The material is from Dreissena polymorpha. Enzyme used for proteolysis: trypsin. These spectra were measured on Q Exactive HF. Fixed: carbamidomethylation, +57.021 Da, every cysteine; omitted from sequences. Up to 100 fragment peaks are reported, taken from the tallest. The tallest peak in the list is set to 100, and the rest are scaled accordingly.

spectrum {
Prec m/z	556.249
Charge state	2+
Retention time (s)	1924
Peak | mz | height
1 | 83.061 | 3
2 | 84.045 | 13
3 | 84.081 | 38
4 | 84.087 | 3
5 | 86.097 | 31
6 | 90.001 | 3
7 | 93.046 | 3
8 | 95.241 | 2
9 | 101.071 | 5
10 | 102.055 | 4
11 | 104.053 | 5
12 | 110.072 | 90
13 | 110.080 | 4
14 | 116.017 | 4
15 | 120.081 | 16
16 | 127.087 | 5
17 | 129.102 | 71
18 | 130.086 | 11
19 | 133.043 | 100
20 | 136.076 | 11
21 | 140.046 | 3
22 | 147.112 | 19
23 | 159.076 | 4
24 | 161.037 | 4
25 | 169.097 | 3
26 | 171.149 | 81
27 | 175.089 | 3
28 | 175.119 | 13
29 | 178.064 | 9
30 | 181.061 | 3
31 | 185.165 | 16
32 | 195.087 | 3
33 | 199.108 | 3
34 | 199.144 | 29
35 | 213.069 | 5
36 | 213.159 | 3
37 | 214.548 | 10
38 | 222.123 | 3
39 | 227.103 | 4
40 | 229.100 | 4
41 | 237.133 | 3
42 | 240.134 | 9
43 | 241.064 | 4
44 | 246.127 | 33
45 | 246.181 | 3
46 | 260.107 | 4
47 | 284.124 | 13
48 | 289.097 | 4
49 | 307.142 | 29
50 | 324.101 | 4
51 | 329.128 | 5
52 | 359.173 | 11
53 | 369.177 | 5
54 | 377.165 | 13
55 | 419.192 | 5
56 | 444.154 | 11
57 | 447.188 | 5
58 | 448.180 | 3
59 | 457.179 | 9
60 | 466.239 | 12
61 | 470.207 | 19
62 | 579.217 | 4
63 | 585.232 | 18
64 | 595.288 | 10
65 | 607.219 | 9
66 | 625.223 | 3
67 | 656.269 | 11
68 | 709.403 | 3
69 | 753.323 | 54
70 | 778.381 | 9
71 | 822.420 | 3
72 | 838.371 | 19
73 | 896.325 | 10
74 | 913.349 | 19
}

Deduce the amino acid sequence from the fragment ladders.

Precursor: m/z 556.249; charge: 2+; neutral mass: 1110.483 Da.

y fragments, read from the C-terminus, starting with one water and one proton (19.018):
y1 147.112: +128.094 = K
y2 307.142: +160.030 = C(+57.02)
y3 470.207: +163.065 = Y
y4 585.232: +115.025 = D
y5 656.269: +71.037 = A
y6 753.323: +97.054 = P
y7 913.349: +160.026 = C(+57.02)
Delta (MH+ - last y): 198.14 = possibly V + V

b ions: N-terminus first, starting mass one proton (1.007):
b2 199.144: +198.137 = possibly V + V
b3 359.173: +160.029 = C(+57.02)

From these steps alone: <198.137>CPADYCK.

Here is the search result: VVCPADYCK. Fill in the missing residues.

VV weighs 198.137, for the gap of 198.137.
Peptide mass: 1110.484 Da (calculated).

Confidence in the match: 99%
Fragment matches: [(84.081, "imm K-NH3"), (129.102, "y1-H2O"), (130.086, "y1-NH3"), (133.043, "imm C(cam)"), (136.076, "imm Y"), (147.112, "y1"), (171.149, "a2"), (199.144, "b2"), (284.124, "PAD internal"), (307.142, "y2"), (329.128, "CPA internal"), (359.173, "b3"), (377.165, "y6++"), (444.154, "CPAD internal"), (447.188, "PADY internal"), (448.180, "y7-H2O++"), (457.179, "y7++"), (470.207, "y3"), (585.232, "y4"), (607.219, "PADYC internal"), (656.269, "y5"), (753.323, "y6"), (896.325, "y7-NH3"), (913.349, "y7")]